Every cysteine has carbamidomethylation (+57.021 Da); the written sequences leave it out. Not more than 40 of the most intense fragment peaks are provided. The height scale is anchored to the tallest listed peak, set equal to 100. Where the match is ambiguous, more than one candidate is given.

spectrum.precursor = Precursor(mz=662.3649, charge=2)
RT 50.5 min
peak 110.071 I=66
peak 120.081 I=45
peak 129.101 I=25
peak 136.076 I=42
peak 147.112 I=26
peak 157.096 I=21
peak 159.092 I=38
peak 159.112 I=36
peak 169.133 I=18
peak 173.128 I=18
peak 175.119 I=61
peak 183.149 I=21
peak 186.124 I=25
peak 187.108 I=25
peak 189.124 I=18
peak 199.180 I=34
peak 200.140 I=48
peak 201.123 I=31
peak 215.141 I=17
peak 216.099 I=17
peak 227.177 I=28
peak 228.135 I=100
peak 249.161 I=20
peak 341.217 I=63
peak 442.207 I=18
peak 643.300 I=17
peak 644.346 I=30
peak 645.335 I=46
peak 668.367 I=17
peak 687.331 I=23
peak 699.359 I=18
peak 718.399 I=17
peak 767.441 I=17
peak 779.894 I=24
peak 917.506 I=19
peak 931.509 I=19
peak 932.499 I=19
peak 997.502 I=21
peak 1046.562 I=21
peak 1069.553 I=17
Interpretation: SVAGEIVLITGAGH
Certainty: low, 55%
Labelled peaks:
peak 110.071 I=66 <immonium H>
peak 120.081 I=45 <unassigned>
peak 129.101 I=25 <unassigned>
peak 136.076 I=42 <unassigned>
peak 147.112 I=26 <unassigned>
peak 157.096 I=21 <unassigned>
peak 159.092 I=38 <unassigned>
peak 159.112 I=36 <a(2)>
peak 169.133 I=18 <unassigned>
peak 173.128 I=18 <unassigned>
peak 175.119 I=61 <unassigned>
peak 183.149 I=21 <unassigned>
peak 186.124 I=25 <unassigned>
peak 187.108 I=25 <b(2)>
peak 189.124 I=18 <unassigned>
peak 199.180 I=34 <unassigned>
peak 200.140 I=48 <unassigned>
peak 201.123 I=31 <unassigned>
peak 215.141 I=17 <unassigned>
peak 216.099 I=17 <unassigned>
peak 227.177 I=28 <unassigned>
peak 228.135 I=100 <unassigned>
peak 249.161 I=20 <unassigned>
peak 341.217 I=63 <unassigned>
peak 442.207 I=18 <y(5)>
peak 643.300 I=17 <unassigned>
peak 644.346 I=30 <unassigned>
peak 645.335 I=46 <unassigned>
peak 668.367 I=17 <y(7)>
peak 687.331 I=23 <unassigned>
peak 699.359 I=18 <unassigned>
peak 718.399 I=17 <unassigned>
peak 767.441 I=17 <y(8)>
peak 779.894 I=24 <unassigned>
peak 917.506 I=19 <unassigned>
peak 931.509 I=19 <unassigned>
peak 932.499 I=19 <unassigned>
peak 997.502 I=21 <unassigned>
peak 1046.562 I=21 <unassigned>
peak 1069.553 I=17 <unassigned>

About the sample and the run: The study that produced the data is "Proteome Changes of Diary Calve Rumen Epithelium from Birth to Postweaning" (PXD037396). This sample is of Bos taurus origin. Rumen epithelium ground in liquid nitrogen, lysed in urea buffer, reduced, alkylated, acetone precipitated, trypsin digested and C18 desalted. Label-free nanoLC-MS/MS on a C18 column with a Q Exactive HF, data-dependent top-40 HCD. Recorded for this sample: strain: Holstein; material: rumen epithelium. The digestion used trypsin. The measurements used Q Exactive HF as the mass spectrometer and HCD for fragmentation.